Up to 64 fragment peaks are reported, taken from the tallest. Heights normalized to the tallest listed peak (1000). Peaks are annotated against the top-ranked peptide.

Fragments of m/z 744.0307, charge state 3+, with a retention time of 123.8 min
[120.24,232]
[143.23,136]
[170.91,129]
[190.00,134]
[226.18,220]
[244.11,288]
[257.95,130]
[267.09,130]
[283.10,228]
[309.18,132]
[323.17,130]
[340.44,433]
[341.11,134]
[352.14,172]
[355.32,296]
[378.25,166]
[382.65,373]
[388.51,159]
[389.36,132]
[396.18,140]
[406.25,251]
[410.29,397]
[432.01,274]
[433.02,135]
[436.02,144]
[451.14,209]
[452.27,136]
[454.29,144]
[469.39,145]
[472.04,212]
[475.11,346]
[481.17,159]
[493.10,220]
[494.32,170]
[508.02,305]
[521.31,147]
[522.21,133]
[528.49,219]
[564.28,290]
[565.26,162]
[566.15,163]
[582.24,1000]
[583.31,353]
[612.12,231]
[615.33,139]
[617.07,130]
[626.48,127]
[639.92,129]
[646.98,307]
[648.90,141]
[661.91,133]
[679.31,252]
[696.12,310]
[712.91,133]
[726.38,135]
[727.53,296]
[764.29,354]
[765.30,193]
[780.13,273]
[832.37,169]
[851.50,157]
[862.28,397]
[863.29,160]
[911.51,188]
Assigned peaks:
mz,ion
244.11,y2
382.65,y7-H3PO4++
396.18,b4
508.02,y4
564.28,b6-H2O
582.24,b6
583.31,b6 iso1
679.31,b7 or y11++
764.29,y7-H3PO4
862.28,y7
863.29,y7 iso1
Match: IPGQSVPPPNSFFPQEPS(ph)PK (0.90)
Modified residues: phosphorylation on S18; Formula: C100H149N24O32P; Calculated mass: 2229.0507 Da; Matched intensity: 28%; Protein match: Flippase kinase 1 (FPK1, P53739); Taxon: Saccharomyces cerevisiae; Order not fixed by the main ion series: I1-Q4, S5-V6, P7-F13, P14-E16, P17-S18, P19-K20

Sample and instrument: The sample was prepared from Saccharomyces cerevisiae. enzyme=trypsin. Mass spectrometer: Orbitrap Fusion Lumos. Fragment tolerance: 0.5 m/z.